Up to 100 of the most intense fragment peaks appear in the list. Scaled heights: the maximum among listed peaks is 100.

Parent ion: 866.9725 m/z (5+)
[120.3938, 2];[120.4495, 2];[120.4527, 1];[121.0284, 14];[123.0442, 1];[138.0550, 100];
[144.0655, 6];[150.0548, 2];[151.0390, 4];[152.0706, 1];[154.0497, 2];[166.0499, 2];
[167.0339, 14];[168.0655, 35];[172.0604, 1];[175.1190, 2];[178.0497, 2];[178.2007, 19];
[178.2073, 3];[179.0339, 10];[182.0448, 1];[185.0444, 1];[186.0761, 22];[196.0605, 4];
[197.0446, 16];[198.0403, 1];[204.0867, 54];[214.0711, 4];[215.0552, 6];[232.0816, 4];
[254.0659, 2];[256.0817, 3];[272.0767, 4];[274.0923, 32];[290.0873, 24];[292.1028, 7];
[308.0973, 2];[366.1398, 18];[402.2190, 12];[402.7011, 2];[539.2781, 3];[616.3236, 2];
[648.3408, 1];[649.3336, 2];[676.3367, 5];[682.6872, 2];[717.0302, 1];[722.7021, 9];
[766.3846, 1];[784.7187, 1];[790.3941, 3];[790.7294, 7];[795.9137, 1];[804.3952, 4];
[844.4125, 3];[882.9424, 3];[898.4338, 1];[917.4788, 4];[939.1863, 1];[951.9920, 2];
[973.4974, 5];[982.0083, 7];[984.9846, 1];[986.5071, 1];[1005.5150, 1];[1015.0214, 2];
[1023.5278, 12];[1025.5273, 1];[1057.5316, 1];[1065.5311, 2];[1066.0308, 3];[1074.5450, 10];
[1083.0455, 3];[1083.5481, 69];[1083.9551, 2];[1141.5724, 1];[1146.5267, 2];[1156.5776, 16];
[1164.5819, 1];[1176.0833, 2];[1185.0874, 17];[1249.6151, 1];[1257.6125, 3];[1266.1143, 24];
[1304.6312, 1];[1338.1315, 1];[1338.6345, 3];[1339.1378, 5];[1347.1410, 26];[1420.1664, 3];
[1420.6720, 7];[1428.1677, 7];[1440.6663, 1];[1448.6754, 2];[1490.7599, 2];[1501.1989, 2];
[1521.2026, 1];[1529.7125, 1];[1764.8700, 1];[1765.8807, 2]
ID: (tmt)-GDHHQLSHYN(HexNAc4Hex5Fuc1NeuAc1NeuGc1)LTGVR picked at isotope +1 (confidence 90%)
Mods: a TMT 6/10/11-plex tag on the N-terminus and an N-glycan of composition HexNAc4Hex5Fuc1NeuAc1NeuGc1 on N10
Molecular formula: C172[13C]4H278N33[15N]O91
Calculated monoisotopic mass: 4328.8276 Da
Cleavages seen: 9 of 14
Protein: Glutathione hydrolase 5 proenzyme (Ggt5, Q9Z2A9)
Residues: 369-383
Residues whose order the peaks leave open: G1-D2, S7-H8, N10-L11, T12-V14
Peak labels: {"oxonium HexNAc fragment": 138.0550, "oxonium HexNAc fragment": 144.0655, "oxonium HexNAc-2H2O": 168.0655, "y1": 175.1190, "oxonium HexNAc-H2O": 186.0761, "oxonium HexNAc": 204.0867, "oxonium NeuAc-H2O": 274.0923, "oxonium NeuGc-H2O": 290.0873, "oxonium NeuAc": 292.1028, "oxonium NeuGc": 308.0973, "oxonium HexHexNAc": 366.1398, "b2": 402.2190, "b5^2": 402.7011, "b3": 539.2781, "a4": 648.3408, "b4": 676.3367, "Y1^3": 722.7021, "b11^2": 766.3846, "Y2^3": 790.3941, "Y2^3 M+1": 790.7294, "b5": 804.3952, "Y3^3": 844.4125, "Y4^3": 898.4338, "b6": 917.4788, "Y0^2": 982.0083, "b7-18": 986.5071, "Y1^2": 1083.5481, "b8": 1141.5724, "Y1+Fuc^2": 1156.5776, "Y2^2": 1185.0874, "Y3^2": 1266.1143, "b9": 1304.6312, "Y4^2": 1347.1410, "Y5^2": 1428.1677}

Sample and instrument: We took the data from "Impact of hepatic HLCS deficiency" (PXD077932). Derived from Mus musculus. Experimental condition: run type: fraction series; material: liver; genotype: Hlcs floxed; time: 24 h fasted; tmt mix: eGFP-injected control and iCre-injected Hlcs liver knockout; fraction: 20. The peptides result from digestion with trypsin. Instrument: Orbitrap Fusion Lumos; fragmentation: HCD.